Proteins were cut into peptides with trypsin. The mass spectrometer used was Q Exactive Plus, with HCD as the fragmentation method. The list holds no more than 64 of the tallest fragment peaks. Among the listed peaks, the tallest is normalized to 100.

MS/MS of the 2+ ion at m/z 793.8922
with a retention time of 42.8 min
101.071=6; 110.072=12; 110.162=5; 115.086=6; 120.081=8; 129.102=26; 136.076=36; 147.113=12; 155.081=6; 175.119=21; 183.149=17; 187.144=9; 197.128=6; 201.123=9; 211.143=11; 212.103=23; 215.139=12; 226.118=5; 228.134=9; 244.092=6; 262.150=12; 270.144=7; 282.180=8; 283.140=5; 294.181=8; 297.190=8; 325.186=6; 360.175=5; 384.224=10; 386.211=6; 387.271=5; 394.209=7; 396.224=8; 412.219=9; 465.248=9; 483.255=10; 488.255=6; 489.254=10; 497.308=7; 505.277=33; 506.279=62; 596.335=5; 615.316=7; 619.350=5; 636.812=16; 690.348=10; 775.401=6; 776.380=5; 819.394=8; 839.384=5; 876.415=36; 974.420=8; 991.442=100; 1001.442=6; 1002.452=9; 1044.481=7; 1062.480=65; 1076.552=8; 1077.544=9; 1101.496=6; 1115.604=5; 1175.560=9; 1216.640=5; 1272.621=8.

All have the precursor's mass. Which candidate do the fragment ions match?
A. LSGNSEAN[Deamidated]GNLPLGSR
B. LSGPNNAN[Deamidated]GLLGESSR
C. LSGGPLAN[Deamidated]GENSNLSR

C, i.e. LSGGPLAN[Deamidated]GENSNLSR. Matched ions (b and y): 3 for A, 3 for B and 13 for C.

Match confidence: 0.99
Fragment annotation: {"991.442": "y(9)", "1062.480": "y(10)", "876.415": "y(8)", "212.103": "internal GGP", "175.119": "y(1)", "636.812": "y(12)++", "262.150": "y(2)", "384.224": "a(5)", "690.348": "y(6)", "201.123": "b(2)", "412.219": "b(5)", "1175.560": "y(11)", "974.420": "y(9)-NH3", "282.180": "internal PLA", "819.394": "y(7)", "1272.621": "y(12)", "394.209": "b(5)-H2O", "325.186": "internal GGPL", "244.092": "internal AN[Deamidated]G", "596.335": "b(7)"}